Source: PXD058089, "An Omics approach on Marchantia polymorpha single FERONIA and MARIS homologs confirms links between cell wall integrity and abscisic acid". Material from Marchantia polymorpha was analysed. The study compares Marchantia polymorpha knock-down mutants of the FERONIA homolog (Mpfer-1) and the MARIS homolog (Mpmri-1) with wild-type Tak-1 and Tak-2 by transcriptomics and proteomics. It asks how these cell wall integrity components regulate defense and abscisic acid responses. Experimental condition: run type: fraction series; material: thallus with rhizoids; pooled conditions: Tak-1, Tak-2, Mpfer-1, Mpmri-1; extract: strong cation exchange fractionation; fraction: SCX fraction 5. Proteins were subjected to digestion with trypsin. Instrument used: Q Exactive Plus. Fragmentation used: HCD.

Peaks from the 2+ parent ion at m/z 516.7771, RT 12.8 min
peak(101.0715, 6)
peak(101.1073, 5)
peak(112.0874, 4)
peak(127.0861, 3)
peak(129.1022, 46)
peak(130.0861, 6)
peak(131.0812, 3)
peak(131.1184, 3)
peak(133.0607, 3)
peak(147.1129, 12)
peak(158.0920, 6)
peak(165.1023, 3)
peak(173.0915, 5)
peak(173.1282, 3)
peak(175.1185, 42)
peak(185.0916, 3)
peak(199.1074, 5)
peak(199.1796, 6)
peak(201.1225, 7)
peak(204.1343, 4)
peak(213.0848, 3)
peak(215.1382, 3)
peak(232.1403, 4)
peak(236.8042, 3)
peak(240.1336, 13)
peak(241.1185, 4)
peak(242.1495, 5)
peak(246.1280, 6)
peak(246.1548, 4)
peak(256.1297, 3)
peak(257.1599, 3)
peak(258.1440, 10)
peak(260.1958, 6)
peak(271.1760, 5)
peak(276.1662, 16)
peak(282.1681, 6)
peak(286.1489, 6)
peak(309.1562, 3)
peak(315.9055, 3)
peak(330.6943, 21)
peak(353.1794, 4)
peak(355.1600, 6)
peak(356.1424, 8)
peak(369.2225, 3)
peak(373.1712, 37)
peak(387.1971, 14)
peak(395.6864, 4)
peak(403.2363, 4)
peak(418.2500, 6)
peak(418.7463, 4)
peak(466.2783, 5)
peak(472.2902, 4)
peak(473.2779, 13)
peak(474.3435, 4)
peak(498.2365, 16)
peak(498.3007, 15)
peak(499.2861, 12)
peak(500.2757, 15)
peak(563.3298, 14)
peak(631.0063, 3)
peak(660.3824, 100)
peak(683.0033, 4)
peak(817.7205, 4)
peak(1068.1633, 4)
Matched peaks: 101.1073 a1 | 112.0874 immonium R-NH3 | 158.0920 y1-NH3 | 175.1185 y1 | 185.0916 int. DP-CO | 213.0848 int. DP | 240.1336 b2-H2O | 241.1185 b2-NH3 | 258.1440 b2 | 282.1681 y5++ | 330.6943 y6++ | 355.1600 b3-H2O | 356.1424 b3-NH3 | 369.2225 y3 | 373.1712 b3 | 466.2783 y4 | 563.3298 y5 | 660.3824 y6
Leading candidate: KEDPPPPPR - 0.99
Mods: none
Formula: C46H73N13O14
Mass error: -0.3 ppm
Explained intensity: 48%
Cleavages seen: 6 of 8
Precursor neutral mass: 1031.540 Da
Stretches of unproven order: K1-E2